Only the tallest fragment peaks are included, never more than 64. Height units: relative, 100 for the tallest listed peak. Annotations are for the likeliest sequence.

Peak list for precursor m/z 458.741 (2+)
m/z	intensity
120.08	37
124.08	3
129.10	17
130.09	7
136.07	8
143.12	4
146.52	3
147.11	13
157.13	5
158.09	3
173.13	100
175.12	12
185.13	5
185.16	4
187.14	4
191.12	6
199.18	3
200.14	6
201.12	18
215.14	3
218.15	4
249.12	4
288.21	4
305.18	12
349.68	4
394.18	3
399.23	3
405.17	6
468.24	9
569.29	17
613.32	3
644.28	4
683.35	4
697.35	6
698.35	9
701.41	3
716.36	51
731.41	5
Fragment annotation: 120.08 F immonium, 129.10 y1-H2O, 130.09 y1-NH3, 136.07 Y immonium, 147.11 y1, 173.13 a2, 200.14 y2-H2O, 201.12 b2, 218.15 y2, 249.12 int. FT, 305.18 y3, 349.68 y6-H2O^2, 468.24 y4, 569.29 y5, 698.35 y6-H2O, 716.36 y6
What it could be:
#1 SLFTYSAK (0.99)
Modifications: none
Formula: C43H65N9O13
Monoisotopic mass: 915.4702 Da
Share of listed intensity explained: 76%
Bond coverage: 6 of 7
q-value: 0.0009
Protein match: Fizzy-related protein homolog (fzr-1, A0A7R9SW82)
Protein positions: 331-338

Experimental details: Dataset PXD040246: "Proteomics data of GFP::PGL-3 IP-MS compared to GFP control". This one is from Caenorhabditis elegans. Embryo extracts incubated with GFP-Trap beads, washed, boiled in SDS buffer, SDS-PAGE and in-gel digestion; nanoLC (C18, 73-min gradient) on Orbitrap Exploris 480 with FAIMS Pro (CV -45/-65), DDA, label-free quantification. For digestion, trypsin was used. Tandem mass spectra were obtained on Orbitrap Exploris 480 by means of HCD fragmentation.